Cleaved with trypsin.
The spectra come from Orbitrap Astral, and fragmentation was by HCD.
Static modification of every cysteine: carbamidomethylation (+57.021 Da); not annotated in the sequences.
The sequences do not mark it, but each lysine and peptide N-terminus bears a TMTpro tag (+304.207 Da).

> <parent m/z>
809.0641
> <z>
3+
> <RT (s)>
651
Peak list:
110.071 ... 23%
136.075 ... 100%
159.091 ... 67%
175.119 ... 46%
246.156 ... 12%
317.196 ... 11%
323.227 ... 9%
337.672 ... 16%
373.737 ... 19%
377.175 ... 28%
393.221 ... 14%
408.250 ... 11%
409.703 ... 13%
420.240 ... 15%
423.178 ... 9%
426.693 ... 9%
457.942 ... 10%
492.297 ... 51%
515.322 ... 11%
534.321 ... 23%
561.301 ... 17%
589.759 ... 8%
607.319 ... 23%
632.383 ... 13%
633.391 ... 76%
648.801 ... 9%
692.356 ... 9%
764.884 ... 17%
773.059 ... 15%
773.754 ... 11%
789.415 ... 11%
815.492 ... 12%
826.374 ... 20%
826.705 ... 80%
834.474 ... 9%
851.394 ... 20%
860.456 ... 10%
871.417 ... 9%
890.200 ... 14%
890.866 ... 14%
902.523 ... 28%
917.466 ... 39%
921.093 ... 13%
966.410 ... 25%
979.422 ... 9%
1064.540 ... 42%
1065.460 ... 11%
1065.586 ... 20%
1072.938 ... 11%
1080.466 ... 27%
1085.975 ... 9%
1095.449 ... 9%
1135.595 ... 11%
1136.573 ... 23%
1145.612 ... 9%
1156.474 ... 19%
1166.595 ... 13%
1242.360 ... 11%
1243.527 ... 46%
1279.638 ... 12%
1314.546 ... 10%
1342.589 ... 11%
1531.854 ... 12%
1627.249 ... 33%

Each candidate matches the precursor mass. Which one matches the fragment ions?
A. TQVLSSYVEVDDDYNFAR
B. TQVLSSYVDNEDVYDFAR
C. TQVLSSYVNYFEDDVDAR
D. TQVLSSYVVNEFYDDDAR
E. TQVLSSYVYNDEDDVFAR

TQVLSSYVYNDEDDVFAR, choice E. Matched b and y ions: 7 for A, 7 for B, 7 for C, 6 for D and 12 for E.

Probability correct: 0.99
Peak identities: imm Y 136.08, y1 175.12, y2 246.16, y3 393.22, y4 492.30, b2 534.32, y5 607.32, b3 633.39, b5-18 815.49, y7 851.39, b6-18 902.52, y8 966.41, b7-18 1065.59, y9 1080.47, y10 1243.53, y11 1342.59